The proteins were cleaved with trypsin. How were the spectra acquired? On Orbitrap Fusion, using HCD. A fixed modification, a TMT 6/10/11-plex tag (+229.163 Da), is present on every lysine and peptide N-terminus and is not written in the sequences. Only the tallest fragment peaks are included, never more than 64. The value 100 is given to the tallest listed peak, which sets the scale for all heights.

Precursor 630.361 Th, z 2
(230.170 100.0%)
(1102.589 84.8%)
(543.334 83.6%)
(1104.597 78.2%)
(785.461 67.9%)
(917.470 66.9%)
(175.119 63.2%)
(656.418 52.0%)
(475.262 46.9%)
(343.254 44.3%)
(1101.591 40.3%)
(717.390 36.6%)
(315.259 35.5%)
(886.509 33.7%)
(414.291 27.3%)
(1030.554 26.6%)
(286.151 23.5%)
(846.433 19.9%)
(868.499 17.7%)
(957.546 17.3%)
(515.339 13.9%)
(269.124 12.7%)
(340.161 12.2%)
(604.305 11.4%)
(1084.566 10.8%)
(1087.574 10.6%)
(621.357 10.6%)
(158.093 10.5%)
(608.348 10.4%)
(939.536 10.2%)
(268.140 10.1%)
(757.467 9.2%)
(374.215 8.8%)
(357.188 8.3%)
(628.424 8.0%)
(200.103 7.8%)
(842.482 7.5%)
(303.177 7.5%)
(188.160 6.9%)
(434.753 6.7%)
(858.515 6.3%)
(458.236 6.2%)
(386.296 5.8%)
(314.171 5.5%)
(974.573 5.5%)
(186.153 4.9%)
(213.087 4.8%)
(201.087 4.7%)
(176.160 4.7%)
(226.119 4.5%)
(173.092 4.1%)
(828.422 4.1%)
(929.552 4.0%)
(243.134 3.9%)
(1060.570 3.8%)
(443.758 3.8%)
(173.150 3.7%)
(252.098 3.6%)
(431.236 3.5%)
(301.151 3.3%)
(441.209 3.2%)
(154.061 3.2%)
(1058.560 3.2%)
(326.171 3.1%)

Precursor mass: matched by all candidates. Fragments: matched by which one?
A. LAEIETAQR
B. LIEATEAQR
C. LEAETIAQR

It's A: LAEIETAQR. b and y ions that find a matching peak: 15 for A, 10 for B and 9 for C.

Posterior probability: 0.99
Ion assignments:
mz,ion
158.093,y1-NH3
173.092,int TA
175.119,y1
200.103,int AQ
201.087,int AE
230.170,cleaved tag
243.134,int EI
286.151,y2-NH3
301.151,int TAQ
303.177,y2
314.171,int AEI
315.259,a1
343.254,b1
357.188,y3-NH3
374.215,y3
386.296,a2
414.291,b2
458.236,y4-NH3
475.262,y4
515.339,a3
543.334,b3
604.305,y5
621.357,prec-H2O²⁺
628.424,a4
656.418,b4
717.390,y6
757.467,a5
785.461,b5
828.422,y7-H2O
846.433,y7
858.515,a6
868.499,b6-H2O
886.509,b6
917.470,y8
929.552,a7
939.536,b7-H2O
957.546,b7